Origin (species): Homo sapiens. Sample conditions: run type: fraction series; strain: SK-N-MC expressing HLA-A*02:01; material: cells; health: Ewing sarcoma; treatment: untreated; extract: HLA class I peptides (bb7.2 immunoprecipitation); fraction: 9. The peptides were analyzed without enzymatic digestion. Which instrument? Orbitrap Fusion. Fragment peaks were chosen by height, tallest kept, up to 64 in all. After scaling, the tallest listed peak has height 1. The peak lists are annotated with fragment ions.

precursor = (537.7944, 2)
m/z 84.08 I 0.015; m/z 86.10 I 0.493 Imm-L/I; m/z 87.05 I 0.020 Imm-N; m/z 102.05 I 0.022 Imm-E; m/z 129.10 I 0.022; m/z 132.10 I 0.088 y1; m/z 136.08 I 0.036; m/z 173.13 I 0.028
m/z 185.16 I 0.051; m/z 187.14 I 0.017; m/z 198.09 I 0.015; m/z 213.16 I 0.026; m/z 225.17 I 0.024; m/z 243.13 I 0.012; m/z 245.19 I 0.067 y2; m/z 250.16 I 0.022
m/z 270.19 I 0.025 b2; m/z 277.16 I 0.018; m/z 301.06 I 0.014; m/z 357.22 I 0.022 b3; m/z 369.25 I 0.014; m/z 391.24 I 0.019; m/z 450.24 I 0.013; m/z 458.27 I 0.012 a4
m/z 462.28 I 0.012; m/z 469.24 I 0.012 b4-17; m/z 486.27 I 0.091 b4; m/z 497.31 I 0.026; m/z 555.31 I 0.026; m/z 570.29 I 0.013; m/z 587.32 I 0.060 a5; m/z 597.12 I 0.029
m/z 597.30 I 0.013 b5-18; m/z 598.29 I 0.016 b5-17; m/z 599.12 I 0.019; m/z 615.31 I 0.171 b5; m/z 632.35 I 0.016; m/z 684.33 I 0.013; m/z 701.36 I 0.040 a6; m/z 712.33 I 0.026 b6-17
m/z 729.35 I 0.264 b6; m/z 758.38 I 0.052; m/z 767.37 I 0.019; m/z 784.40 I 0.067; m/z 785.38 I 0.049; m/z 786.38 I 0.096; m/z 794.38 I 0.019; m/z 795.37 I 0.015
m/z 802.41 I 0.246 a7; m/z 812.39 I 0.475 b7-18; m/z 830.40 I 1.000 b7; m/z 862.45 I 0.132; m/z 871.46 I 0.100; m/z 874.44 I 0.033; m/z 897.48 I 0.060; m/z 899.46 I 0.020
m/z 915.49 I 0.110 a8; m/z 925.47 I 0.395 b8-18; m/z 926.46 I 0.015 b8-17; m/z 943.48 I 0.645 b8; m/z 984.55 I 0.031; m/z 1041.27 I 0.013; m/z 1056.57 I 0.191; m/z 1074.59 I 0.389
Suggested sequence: RLSEENTLL [99%]
Molecular formula: C45H79N13O17
Theoretical neutral mass: 1073.5717 Da
Mass error: +2.4 ppm
Intensity explained: 71%
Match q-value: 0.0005
Protein's organism: Homo sapiens
Observed mass: 1073.574 Da